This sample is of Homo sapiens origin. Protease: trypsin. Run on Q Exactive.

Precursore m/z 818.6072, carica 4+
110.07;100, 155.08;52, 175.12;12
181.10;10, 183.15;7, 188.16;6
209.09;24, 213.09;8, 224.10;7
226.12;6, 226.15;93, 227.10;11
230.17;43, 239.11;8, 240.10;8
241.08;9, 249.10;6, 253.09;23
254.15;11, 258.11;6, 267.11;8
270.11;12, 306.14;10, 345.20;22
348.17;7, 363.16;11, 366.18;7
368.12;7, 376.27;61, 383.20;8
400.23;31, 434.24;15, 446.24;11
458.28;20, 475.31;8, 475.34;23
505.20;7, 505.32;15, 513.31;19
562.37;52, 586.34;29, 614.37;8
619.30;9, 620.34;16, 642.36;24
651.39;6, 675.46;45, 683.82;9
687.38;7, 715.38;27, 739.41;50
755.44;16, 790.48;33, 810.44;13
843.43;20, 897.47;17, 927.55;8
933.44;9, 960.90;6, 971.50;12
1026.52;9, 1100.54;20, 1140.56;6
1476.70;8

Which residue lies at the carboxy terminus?
Lysine, symbol K.

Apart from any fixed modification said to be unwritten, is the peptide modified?
Yes. Reportable: a TMT 6/10/11-plex tag on the N-terminus, phosphorylation on S12, phosphorylation on S14 and a TMT 6/10/11-plex tag on K23.

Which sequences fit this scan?
(tmt)-DLQEQQEHEEDS(ph)GS(ph)DLDHDLSVK(tmt) [99%]

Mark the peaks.
376.27 -> y1, 475.34 -> y2, 562.37 -> y3, 675.46 -> y4, 790.48 -> y5, 927.55 -> y6, 345.20 -> b1, 458.28 -> b2, 586.34 -> b3, 715.38 -> b4, 843.43 -> b5, 971.50 -> b6, 1100.54 -> b7, 619.30 -> b8 2+, 683.82 -> b9 2+, 1476.70 -> y11-H2O, 687.38 -> a4, 239.11 -> internal EH-CO, 240.10 -> internal QE-H2O, 249.10 -> internal EH-H2O, 253.09 -> internal DH, 258.11 -> internal QE, 267.11 -> internal EH, 366.18 -> internal LDH, 368.12 -> internal DHD, 110.07 -> Imm-H, 230.17 -> whole tag

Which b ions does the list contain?
b1, b2, b3, b4, b5, b6, b7, b8 and b9.

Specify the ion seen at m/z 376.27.
The ion y1 accounts for m/z 376.27: the last residue (K), charge 1+.

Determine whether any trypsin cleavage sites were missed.
None present.

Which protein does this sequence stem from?
Protein Shroom2 (SHROOM2, Q13796), residues 1414 to 1436.